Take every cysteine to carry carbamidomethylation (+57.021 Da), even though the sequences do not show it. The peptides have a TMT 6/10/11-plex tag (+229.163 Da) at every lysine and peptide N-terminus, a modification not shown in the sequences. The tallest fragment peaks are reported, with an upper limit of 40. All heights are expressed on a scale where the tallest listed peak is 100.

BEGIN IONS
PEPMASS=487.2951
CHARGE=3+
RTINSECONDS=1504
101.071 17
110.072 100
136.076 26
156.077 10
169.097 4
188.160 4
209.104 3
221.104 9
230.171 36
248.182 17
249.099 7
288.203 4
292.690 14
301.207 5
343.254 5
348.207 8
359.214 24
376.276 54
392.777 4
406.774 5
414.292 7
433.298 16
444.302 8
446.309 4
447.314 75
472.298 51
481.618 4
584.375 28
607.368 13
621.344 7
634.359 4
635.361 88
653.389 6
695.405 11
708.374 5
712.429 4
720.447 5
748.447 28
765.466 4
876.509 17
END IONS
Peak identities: imm H = 110.072; b3 = 635.361; y2 = 447.314; y1 = 376.276; b2 = 472.298; cleaved tag = 230.171; y3 = 584.375; b4 = 748.447; imm Y = 136.076; b1 = 359.214; imm Q = 101.071; b5 = 876.509; y3^2+ = 292.690; a3 = 607.368; y4-17 = 695.405; a2 = 444.302; y4-17^2+ = 348.207; a4 = 720.447; precursor-17^3+ = 481.618; y4 = 712.429; internal HA = 209.104
Best match: ELYIQHAK (confidence 99%)
Mods: only the fixed ones
Elemental formula: C62[13C]8H112N14[15N]2O17
Calculated monoisotopic mass: 1458.8600 Da
Precursor mass error: +2.3 ppm
Share of listed intensity explained: 83%
Protein: Transcription factor A, mitochondrial (TFAM, Q00059)
Protein positions: 198-205
Observed mass: 1458.863 Da

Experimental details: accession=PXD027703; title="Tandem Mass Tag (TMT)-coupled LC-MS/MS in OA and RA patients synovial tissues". Organism(s): Homo sapiens. Sample conditions: run type: fraction series; material: synovial tissue; mixed groups: rheumatoid arthritis pools and osteoarthritis pools; extract: high pH reversed-phase peptide fraction. The digesting enzyme was trypsin. MS/MS on Q Exactive, fragmentation by HCD.